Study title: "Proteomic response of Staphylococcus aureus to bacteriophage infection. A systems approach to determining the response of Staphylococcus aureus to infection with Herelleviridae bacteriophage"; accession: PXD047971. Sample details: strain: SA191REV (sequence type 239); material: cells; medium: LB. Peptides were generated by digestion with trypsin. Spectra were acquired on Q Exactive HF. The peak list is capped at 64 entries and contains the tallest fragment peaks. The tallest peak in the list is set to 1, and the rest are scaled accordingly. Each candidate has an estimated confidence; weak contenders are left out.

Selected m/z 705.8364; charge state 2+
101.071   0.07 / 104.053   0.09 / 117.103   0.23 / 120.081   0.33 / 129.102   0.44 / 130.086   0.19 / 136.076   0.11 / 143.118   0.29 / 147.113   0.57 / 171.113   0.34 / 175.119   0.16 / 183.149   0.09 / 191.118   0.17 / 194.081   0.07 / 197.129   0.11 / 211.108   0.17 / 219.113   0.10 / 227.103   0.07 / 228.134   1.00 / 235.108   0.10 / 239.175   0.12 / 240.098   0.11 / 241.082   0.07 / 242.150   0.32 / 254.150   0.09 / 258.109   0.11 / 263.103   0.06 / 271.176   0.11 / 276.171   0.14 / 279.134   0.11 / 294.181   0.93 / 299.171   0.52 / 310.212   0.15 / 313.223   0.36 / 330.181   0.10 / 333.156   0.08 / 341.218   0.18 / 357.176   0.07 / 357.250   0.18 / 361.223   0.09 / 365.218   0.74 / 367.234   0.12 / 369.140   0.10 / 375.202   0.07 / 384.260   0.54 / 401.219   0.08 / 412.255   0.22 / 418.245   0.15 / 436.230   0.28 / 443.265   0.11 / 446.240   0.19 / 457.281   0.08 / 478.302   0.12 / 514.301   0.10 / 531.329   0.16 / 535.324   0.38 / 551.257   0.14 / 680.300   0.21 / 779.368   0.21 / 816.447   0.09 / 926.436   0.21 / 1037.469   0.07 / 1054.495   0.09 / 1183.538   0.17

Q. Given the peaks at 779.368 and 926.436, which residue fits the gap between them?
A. The match is phenylalanine (F): gap 147.068, residue mass 147.068.

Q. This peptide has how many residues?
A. 11 residues in total.

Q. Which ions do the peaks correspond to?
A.
101.071 imm(Q)
120.081 imm(F)
175.119 y1
211.108 b2-NH3
228.134 b2
357.176 b3
375.202 internal-QFV
436.230 y3
551.257 y4
680.300 y5
779.368 y6
926.436 y7
1037.469 y8-NH3
1054.495 y8
1183.538 y9

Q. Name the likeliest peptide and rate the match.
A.
  VQEQFVEDFNR, 99%

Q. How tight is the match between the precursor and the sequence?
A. By calculation the m/z is 705.8360, which means an error of +0.5 ppm.

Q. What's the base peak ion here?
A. Identity of m/z 228.134: b2 - the first 2 residues (VQ), charge 1+.